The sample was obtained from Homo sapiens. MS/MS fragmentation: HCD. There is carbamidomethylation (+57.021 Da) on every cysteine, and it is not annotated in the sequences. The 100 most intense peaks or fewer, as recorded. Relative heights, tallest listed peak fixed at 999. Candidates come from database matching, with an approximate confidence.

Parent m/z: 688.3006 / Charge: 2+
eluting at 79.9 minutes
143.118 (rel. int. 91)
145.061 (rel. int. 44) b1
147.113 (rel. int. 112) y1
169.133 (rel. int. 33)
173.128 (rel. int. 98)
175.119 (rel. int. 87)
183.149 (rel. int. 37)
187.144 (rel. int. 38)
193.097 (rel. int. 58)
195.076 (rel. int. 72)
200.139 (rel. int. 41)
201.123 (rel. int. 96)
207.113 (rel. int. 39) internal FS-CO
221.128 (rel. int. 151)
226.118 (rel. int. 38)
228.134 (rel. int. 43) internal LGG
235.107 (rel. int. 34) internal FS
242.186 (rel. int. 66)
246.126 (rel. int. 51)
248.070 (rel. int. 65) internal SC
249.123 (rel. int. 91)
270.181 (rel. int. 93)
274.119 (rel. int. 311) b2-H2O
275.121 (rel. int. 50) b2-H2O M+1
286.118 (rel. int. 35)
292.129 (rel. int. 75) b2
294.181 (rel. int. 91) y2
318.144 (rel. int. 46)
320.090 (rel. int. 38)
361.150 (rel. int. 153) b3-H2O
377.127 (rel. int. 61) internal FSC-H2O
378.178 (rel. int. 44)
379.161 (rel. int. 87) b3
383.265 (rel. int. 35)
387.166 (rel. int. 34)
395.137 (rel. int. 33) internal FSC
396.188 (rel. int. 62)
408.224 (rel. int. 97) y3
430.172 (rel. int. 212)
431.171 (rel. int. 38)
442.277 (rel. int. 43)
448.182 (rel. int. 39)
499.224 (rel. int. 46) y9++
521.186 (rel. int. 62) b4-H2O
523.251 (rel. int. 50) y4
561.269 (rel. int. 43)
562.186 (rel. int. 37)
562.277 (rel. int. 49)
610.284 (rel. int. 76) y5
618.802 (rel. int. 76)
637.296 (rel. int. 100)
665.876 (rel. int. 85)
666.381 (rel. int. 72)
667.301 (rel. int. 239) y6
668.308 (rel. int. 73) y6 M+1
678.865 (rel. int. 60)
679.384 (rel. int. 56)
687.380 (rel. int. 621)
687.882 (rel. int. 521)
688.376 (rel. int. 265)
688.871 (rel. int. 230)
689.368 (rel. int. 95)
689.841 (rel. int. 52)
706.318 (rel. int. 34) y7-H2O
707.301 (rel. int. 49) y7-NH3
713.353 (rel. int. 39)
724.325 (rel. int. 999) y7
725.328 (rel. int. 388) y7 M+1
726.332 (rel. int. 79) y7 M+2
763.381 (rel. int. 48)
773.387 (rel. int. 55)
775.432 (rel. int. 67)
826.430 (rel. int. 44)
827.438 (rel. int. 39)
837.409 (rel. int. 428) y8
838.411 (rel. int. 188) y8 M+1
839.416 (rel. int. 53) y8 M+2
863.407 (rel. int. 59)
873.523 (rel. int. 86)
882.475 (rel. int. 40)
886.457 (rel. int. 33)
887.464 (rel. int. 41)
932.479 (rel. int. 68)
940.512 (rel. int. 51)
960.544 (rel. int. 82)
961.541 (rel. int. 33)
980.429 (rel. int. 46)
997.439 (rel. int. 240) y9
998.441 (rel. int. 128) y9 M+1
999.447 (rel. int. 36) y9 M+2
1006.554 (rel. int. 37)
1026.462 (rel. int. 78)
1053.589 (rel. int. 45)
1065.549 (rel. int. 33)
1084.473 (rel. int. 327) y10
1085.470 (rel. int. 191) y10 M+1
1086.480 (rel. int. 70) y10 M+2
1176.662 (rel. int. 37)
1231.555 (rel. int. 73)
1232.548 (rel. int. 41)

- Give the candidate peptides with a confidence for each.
  (+43.01)-TFSCLGGSDNFK
Probability: 0.99

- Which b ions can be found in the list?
  b1, b2 and b3.

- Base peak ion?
  m/z 724.325 is labelled y7, which refers to the last 7 residues (GGSDNFK), charge 1+.